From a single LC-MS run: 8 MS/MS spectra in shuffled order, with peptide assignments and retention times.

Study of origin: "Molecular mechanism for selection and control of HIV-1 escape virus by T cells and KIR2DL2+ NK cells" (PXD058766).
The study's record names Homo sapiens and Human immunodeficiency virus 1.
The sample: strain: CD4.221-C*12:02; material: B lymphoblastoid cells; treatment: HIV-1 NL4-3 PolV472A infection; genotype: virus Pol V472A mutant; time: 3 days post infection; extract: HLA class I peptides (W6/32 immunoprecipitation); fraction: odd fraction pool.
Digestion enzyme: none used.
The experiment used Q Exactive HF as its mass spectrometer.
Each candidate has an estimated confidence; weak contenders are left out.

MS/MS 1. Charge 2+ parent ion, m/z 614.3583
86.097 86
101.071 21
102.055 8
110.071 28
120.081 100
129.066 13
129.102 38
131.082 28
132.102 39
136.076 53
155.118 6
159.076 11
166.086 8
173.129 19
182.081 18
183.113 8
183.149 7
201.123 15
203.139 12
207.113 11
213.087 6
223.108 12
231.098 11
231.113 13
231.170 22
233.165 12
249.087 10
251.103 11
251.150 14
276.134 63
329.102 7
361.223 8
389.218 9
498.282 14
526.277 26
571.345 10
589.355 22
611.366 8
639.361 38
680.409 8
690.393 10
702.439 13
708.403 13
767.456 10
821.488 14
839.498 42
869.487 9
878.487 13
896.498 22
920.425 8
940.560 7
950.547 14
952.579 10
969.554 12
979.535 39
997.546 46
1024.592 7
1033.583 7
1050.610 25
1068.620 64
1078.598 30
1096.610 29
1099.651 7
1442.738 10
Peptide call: GAFLHIKETVL
Confidence: high, 99%
Labelled peaks:
| m/z | ion |
|---|---|
| 132.10 | y1 +L |
| 231.17 | y2 +V |
| 589.36 | y5 +KET |
| 702.44 | y6 +I |
| 839.50 | y7 +H |
| 952.58 | y8 +L |
| 1099.65 | y9 +F |
| 129.07 | b2 +GA |
| 276.13 | b3 +F |
| 389.22 | b4 +L |
| 526.28 | b5 +H |
| 639.36 | b6 +I |
| 767.46 | b7 +K |
| 896.50 | b8 +E |
| 997.55 | b9 +T |
| 1096.61 | b10 +V |
| 571.35 | y5-H2O |
| 821.49 | y7-H2O |
| 878.49 | b8-H2O |
| 979.54 | b9-H2O |
| 1078.60 | b10-H2O |
| 101.07 | a2 |
| 361.22 | a4 |
| 498.28 | a5 |
| 611.37 | a6 |
| 969.55 | a9 |
| 1068.62 | a10 |
| 173.13 | internal TV-CO |
| 183.11 | internal TV-H2O |
| 201.12 | internal TV |
| 213.09 | internal ET-H2O |
| 231.10 | internal ET |
| 251.15 | internal LH |
| 86.10 | imm(L/I) |
| 102.06 | imm(E) |
| 110.07 | imm(H) |
| 120.08 | imm(F) |
Retention time: 53.8 min

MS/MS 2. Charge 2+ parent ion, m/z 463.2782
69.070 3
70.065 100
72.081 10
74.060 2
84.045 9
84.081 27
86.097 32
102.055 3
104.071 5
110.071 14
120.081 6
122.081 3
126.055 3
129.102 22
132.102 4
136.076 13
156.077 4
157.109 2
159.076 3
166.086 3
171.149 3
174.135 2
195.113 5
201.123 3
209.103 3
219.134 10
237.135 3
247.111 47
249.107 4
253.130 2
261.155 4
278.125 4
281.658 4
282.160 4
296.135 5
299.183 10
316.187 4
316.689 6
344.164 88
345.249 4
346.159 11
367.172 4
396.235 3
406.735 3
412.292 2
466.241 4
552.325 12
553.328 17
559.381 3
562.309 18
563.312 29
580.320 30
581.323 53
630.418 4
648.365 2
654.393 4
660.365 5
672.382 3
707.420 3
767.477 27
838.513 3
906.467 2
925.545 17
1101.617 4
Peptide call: SAHAVKISI
Confidence: high, 99%
Labelled peaks:
| m/z | ion |
|---|---|
| 132.10 | y1 +I |
| 219.13 | y2 +S |
| 559.38 | y5 +VKI |
| 630.42 | y6 +A |
| 767.48 | y7 +H |
| 838.51 | y8 +A |
| 159.08 | b2 +SA |
| 296.14 | b3 +H |
| 367.17 | b4 +A |
| 466.24 | b5 +V |
| 707.42 | b7 +KI |
| 201.12 | y2-H2O |
| 278.13 | b3-H2O |
| 925.55 | parent |
| 72.08 | imm(V) |
| 84.08 | imm(K-NH3) |
| 86.10 | imm(L/I) |
| 110.07 | imm(H) |
Retention time: 36.5 min

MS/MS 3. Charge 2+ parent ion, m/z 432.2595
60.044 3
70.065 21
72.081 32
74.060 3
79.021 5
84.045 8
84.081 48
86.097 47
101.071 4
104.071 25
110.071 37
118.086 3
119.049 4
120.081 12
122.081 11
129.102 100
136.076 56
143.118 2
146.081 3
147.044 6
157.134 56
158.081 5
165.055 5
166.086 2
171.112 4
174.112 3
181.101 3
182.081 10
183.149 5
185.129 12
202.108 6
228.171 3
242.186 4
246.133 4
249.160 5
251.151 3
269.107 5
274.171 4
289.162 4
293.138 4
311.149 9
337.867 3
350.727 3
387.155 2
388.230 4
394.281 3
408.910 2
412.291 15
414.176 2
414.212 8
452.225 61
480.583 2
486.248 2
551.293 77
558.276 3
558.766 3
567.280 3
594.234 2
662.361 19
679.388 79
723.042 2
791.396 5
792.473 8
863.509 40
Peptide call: AIKVGGRY
Confidence: high, 99%
Labelled peaks:
| m/z | ion |
|---|---|
| 182.08 | y1 +Y |
| 452.23 | y4 +GGR |
| 551.29 | y5 +V |
| 679.39 | y6 +K |
| 792.47 | y7 +I |
| 185.13 | b2 +AI |
| 412.29 | b4 +KV |
| 662.36 | y6-NH3 |
| 388.23 | y7-NH3++ |
| 394.28 | b4-H2O |
| 157.13 | a2 |
| 863.51 | parent |
| 228.17 | internal KV |
| 242.19 | internal IK |
| 72.08 | imm(V) |
| 84.08 | imm(K-NH3) |
| 86.10 | imm(L/I) |
| 136.08 | imm(Y) |
Retention time: 35.1 min

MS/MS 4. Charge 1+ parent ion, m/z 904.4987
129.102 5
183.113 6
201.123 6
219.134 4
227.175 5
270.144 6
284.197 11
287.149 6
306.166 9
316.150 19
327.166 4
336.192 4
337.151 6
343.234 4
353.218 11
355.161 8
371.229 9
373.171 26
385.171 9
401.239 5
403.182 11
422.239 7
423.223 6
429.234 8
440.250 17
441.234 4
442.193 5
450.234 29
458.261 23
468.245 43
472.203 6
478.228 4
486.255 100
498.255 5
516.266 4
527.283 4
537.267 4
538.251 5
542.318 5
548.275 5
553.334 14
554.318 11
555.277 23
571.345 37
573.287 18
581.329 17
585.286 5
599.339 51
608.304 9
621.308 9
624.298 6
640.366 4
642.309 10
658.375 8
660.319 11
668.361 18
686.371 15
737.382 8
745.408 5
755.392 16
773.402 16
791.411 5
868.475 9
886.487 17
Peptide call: IGISDISSL
Confidence: fairly high, 95%
Labelled peaks:
| m/z | ion |
|---|---|
| 219.13 | y2 +SL |
| 306.17 | y3 +S |
| 621.31 | y6 +SDI |
| 791.41 | y8 +GI |
| 284.20 | b3 +IGI |
| 371.23 | b4 +S |
| 486.26 | b5 +D |
| 599.34 | b6 +I |
| 686.37 | b7 +S |
| 773.40 | b8 +S |
| 201.12 | y2-H2O |
| 401.24 | y4-H2O |
| 516.27 | y5-H2O |
| 353.22 | b4-H2O |
| 468.25 | b5-H2O |
| 581.33 | b6-H2O |
| 668.36 | b7-H2O |
| 755.39 | b8-H2O |
| 343.23 | a4 |
| 458.26 | a5 |
| 571.35 | a6 |
| 658.38 | a7 |
| 745.41 | a8 |
| 886.49 | parent-H2O |
| 316.15 | internal ISD |
| 373.17 | internal GISD |
| 403.18 | internal SDIS |
| 429.23 | internal ISDI |
Retention time: 74.1 min

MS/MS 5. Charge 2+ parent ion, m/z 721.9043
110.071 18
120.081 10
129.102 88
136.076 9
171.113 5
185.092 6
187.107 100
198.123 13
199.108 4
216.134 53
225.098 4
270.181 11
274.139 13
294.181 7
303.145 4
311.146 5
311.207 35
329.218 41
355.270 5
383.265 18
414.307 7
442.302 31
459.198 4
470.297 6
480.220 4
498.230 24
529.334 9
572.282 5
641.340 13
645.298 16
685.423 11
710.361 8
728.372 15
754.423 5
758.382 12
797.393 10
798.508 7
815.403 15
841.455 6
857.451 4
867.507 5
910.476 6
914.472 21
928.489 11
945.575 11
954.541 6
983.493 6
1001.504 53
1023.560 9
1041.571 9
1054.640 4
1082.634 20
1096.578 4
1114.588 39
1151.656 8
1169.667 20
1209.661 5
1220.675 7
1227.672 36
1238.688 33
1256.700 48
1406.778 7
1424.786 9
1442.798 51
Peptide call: SKLLSGVLFHSSPA
Confidence: high, 99%
Labelled peaks:
| m/z | ion |
|---|---|
| 187.11 | y2 +PA |
| 274.14 | y3 +S |
| 498.23 | y5 +HS |
| 645.30 | y6 +F |
| 758.38 | y7 +L |
| 857.45 | y8 +V |
| 914.47 | y9 +G |
| 1001.50 | y10 +S |
| 1114.59 | y11 +L |
| 1227.67 | y12 +L |
| 216.13 | b2 +SK |
| 329.22 | b3 +L |
| 442.30 | b4 +L |
| 529.33 | b5 +S |
| 685.42 | b7 +GV |
| 798.51 | b8 +L |
| 945.58 | b9 +F |
| 1082.63 | b10 +H |
| 1169.67 | b11 +S |
| 1256.70 | b12 +S |
| 480.22 | y5-H2O |
| 983.49 | y10-H2O |
| 1096.58 | y11-H2O |
| 1209.66 | y12-H2O |
| 198.12 | b2-H2O |
| 199.11 | b2-NH3 |
| 311.21 | b3-H2O |
| 1151.66 | b11-H2O |
| 1238.69 | b12-H2O |
| 414.31 | a4 |
| 1054.64 | a10 |
| 1442.80 | parent |
| 185.09 | internal SP |
| 225.10 | internal HS |
| 270.18 | internal GVL |
| 355.27 | internal KLL |
| 459.20 | internal FHSS |
| 110.07 | imm(H) |
| 120.08 | imm(F) |
Retention time: 52.4 min

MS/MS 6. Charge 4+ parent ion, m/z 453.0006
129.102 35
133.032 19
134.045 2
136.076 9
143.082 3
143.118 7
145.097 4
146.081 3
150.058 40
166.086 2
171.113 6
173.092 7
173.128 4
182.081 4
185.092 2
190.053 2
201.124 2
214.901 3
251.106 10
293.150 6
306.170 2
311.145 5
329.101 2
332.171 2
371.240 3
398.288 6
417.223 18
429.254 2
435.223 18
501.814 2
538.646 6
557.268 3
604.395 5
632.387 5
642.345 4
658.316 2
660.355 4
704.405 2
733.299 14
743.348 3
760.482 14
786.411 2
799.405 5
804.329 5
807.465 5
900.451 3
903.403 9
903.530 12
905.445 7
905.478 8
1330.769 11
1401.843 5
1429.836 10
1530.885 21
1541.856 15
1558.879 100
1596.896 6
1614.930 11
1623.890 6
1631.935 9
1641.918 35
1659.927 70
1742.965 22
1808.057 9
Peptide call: RIKSFKNKGRDVETM
Confidence: high, 99%
Labelled peaks:
| m/z | ion |
|---|---|
| 150.06 | y1 +M |
| 251.11 | y2 +T |
| 398.29 | b3 +RIK |
| 632.39 | b5 +SF |
| 760.48 | b6 +K |
| 501.81 | b8++ +NK |
| 1330.77 | b11 +GRD |
| 1429.84 | b12 +V |
| 1558.88 | b13 +E |
| 1659.93 | b14 +T |
| 429.25 | b7-NH3++ |
| 1541.86 | b13-NH3 |
| 1641.92 | b14-H2O |
| 604.40 | a5 |
| 1401.84 | a12 |
| 1530.89 | a13 |
| 1631.94 | a14 |
| 371.24 | internal KNK |
Retention time: 27.9 min

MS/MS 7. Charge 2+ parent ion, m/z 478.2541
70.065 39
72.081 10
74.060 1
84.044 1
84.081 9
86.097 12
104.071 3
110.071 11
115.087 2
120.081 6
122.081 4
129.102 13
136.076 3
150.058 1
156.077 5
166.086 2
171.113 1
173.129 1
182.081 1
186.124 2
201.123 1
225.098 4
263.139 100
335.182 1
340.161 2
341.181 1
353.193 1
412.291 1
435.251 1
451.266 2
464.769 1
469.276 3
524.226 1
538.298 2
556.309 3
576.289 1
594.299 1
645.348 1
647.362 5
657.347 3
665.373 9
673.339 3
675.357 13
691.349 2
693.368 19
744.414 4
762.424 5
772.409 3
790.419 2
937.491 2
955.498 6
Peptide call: HSKGPSVPF
Confidence: high, 99%
Labelled peaks:
| m/z | ion |
|---|---|
| 166.09 | y1 +F |
| 263.14 | y2 +P |
| 225.10 | b2 +HS |
| 353.19 | b3 +K |
| 594.30 | b6 +GPS |
| 693.37 | b7 +V |
| 790.42 | b8 +P |
| 335.18 | b3-H2O |
| 576.29 | b6-H2O |
| 675.36 | b7-H2O |
| 772.41 | b8-H2O |
| 665.37 | a7 |
| 762.42 | a8 |
| 955.50 | parent |
| 186.12 | internal KG |
| 341.18 | internal GPSV |
| 70.07 | imm(P) |
| 72.08 | imm(V) |
| 84.08 | imm(K-NH3) |
| 110.07 | imm(H) |
| 120.08 | imm(F) |
Retention time: 36.1 min

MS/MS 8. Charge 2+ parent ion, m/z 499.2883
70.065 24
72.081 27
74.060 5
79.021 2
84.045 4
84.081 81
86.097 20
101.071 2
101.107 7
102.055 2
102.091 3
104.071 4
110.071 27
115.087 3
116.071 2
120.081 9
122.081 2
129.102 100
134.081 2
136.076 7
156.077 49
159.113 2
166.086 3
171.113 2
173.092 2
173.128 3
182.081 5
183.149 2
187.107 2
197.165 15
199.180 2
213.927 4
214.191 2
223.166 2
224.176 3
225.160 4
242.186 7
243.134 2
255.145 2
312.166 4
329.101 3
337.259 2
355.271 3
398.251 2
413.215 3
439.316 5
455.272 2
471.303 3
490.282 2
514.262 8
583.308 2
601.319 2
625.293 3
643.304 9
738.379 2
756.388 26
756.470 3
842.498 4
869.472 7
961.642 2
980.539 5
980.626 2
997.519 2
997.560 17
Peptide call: KIIETTGVH
Confidence: high, 99%
Labelled peaks:
| m/z | ion |
|---|---|
| 156.08 | y1 +H |
| 255.15 | y2 +V |
| 312.17 | y3 +G |
| 413.22 | y4 +T |
| 514.26 | y5 +T |
| 643.30 | y6 +E |
| 756.39 | y7 +I |
| 869.47 | y8 +I |
| 242.19 | b2 +KI |
| 355.27 | b3 +I |
| 842.50 | b8 |
| 625.29 | y6-H2O |
| 738.38 | y7-H2O |
| 224.18 | b2-H2O |
| 225.16 | b2-NH3 |
| 337.26 | b3-H2O |
| 101.11 | a1 |
| 214.19 | a2 |
| 490.28 | parent-H2O++ |
| 72.08 | imm(V) |
| 74.06 | imm(T) |
| 84.05 | imm(E-H2O) |
| 84.08 | imm(K-NH3) |
| 86.10 | imm(L/I) |
| 102.06 | imm(E) |
| 110.07 | imm(H) |
Retention time: 30.6 min